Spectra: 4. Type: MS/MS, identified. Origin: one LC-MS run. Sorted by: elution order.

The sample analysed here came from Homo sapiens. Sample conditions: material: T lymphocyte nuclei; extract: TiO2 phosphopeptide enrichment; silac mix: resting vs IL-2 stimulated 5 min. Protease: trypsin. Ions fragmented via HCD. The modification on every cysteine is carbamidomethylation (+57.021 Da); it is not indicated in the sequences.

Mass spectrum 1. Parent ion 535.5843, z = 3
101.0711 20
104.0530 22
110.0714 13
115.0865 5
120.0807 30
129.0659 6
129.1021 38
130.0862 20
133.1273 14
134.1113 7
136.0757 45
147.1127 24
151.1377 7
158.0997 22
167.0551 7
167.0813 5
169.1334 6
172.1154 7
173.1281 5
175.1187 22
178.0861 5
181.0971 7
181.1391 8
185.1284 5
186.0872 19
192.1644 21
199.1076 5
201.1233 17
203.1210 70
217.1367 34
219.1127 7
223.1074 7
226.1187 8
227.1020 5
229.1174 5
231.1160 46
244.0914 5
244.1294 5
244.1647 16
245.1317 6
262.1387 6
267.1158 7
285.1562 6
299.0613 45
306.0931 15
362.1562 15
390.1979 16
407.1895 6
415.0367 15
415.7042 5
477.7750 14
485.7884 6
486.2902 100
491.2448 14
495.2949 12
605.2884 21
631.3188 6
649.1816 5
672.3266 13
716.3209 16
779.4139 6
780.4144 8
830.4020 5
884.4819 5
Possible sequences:
  MVMIQDGPQNTGADK (confident, 99%)
Calculated monoisotopic mass: 1603.7334 Da
Precursor mass error: -1.5 ppm
Bonds covered: 8 of 14
What each peak is: {"147.1127": "y1 +K", "262.1387": "y2 +D", "390.1979": "y4 +GA", "491.2448": "y5 +T", "605.2884": "y6 +N", "830.4020": "y8 +PQ", "415.7042": "y8++", "231.1160": "b2 +MV", "362.1562": "b3 +M", "129.1021": "y1-H2O", "130.0862": "y1-NH3", "244.1294": "y2-H2O", "716.3209": "y7-NH3", "407.1895": "y8-NH3++", "203.1210": "a2", "244.0914": "int GAD", "101.0711": "immonium Q", "104.0530": "immonium M"}

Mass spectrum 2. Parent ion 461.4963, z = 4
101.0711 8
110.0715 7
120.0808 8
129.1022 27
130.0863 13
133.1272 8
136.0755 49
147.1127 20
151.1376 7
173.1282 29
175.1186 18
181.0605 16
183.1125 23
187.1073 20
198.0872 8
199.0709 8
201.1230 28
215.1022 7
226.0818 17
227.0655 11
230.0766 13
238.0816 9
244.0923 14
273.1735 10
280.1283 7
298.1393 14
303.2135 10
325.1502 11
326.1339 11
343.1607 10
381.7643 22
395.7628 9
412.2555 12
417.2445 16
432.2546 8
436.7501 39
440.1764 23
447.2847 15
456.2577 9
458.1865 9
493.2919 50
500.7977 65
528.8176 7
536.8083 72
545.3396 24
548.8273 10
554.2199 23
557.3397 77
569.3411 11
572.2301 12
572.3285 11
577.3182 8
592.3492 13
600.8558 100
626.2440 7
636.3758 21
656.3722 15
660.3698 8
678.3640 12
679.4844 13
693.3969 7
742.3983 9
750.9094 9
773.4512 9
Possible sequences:
  QDVDNASLARLDLERK (confident, 99%)
Calculated monoisotopic mass: 1841.9595 Da
Precursor mass error: -1.9 ppm
Bonds covered: 13 of 15
What each peak is: {"147.1127": "y1 +K", "303.2135": "y2 +R", "432.2546": "y3 +E", "545.3396": "y4 +L", "273.1735": "y4++", "660.3698": "y5 +D", "773.4512": "y6 +L", "500.7977": "y8++ +AR", "557.3397": "y9++ +L", "600.8558": "y10++ +S", "636.3758": "y11++ +A", "693.3969": "y12++ +N", "750.9094": "y13++ +D", "244.0923": "b2 +QD", "343.1607": "b3 +V", "458.1865": "b4 +D", "572.2301": "b5 +N", "129.1022": "y1-H2O", "130.0863": "y1-NH3", "548.8273": "y9-NH3++", "742.3983": "y13-NH3++", "226.0818": "b2-H2O", "227.0655": "b2-NH3", "325.1502": "b3-H2O", "326.1339": "b3-NH3", "440.1764": "b4-H2O", "554.2199": "b5-H2O", "626.2440": "b6-NH3", "101.0711": "a1", "173.1282": "int SL-CO", "183.1125": "int SL-H2O", "187.1073": "int DV-CO", "201.1230": "int SL", "215.1022": "int DV", "230.0766": "int DN", "456.2577": "int ARLD"}

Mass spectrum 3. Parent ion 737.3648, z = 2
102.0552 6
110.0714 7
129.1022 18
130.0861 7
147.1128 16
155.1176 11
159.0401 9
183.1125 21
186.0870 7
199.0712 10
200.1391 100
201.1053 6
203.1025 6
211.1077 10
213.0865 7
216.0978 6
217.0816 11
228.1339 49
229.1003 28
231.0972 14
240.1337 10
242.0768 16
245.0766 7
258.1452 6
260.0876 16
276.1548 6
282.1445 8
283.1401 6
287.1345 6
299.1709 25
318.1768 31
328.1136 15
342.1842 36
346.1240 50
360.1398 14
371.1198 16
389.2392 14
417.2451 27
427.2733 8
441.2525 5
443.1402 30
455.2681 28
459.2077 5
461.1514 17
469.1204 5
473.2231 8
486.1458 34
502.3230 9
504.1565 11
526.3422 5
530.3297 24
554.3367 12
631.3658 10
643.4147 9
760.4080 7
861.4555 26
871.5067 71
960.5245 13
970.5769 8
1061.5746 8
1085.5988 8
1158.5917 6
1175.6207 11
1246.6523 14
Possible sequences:
  (+43.01)-DTEDVPMILVGNK (confident, 99%)
Calculated monoisotopic mass: 1472.7181 Da
Precursor mass error: -2.1 ppm
Bonds covered: 10 of 12
What each peak is: {"147.1128": "y1 +K", "318.1768": "y3 +GN", "417.2451": "y4 +V", "530.3297": "y5 +L", "643.4147": "y6 +I", "871.5067": "y8 +PM", "970.5769": "y9 +V", "1085.5988": "y10 +D", "159.0401": "b1 +(+43.01)-D", "260.0876": "b2 +T", "504.1565": "b4 +ED", "129.1022": "y1-H2O", "130.0861": "y1-NH3", "242.0768": "b2-H2O", "371.1198": "b3-H2O", "486.1458": "b4-H2O", "328.1136": "int TED-H2O", "342.1842": "int PMI", "346.1240": "int TED", "441.2525": "int VPMI", "455.2681": "int PMIL", "554.3367": "int PMILV", "102.0552": "immonium E"}

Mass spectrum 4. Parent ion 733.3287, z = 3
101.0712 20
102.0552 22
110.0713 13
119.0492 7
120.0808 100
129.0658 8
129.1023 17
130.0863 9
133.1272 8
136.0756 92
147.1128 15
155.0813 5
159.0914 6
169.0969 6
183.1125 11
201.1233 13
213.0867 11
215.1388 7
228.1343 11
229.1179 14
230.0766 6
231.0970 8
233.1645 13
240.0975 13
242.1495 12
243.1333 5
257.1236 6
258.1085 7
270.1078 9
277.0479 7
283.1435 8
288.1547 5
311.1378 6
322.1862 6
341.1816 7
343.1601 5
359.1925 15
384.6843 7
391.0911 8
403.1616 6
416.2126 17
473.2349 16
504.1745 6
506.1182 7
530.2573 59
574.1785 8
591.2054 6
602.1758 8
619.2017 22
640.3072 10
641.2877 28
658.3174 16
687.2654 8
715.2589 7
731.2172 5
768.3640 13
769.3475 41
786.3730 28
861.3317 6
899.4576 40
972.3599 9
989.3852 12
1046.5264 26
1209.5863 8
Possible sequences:
  IDCDN(+0.98)LEQYFIQQGGGPDK (confident, 99%)
Calculated monoisotopic mass: 2196.9634 Da
Precursor mass error: +0.4 ppm
Bonds covered: 14 of 18
What each peak is: {"147.1128": "y1 +K", "359.1925": "y3 +PD", "416.2126": "y4 +G", "473.2349": "y5 +G", "530.2573": "y6 +G", "658.3174": "y7 +Q", "786.3730": "y8 +Q", "899.4576": "y9 +I", "1046.5264": "y10 +F", "1209.5863": "y11 +Y", "229.1179": "b2 +ID", "504.1745": "b4 +CD", "619.2017": "b5 +N(+0.98)", "861.3317": "b7 +LE", "989.3852": "b8 +Q", "129.1023": "y1-H2O", "130.0863": "y1-NH3", "341.1816": "y3-H2O", "640.3072": "y7-H2O", "641.2877": "y7-NH3", "768.3640": "y8-H2O", "769.3475": "y8-NH3", "384.6843": "y8-H2O++", "602.1758": "b5-NH3", "715.2589": "b6-NH3", "972.3599": "b8-NH3", "201.1233": "a2", "591.2054": "a5", "155.0813": "int GP", "213.0867": "int PD", "215.1388": "int LE-CO", "240.0975": "int EQ-H2O", "242.1495": "int IQ", "243.1333": "int LE", "257.1236": "int QQ", "258.1085": "int EQ", "270.1078": "int GPD", "283.1435": "int YF-CO", "311.1378": "int YF", "391.0911": "int DCD", "506.1182": "int DCDN(+0.98)", "101.0712": "immonium Q", "102.0552": "immonium E", "120.0808": "immonium F", "136.0756": "immonium Y"}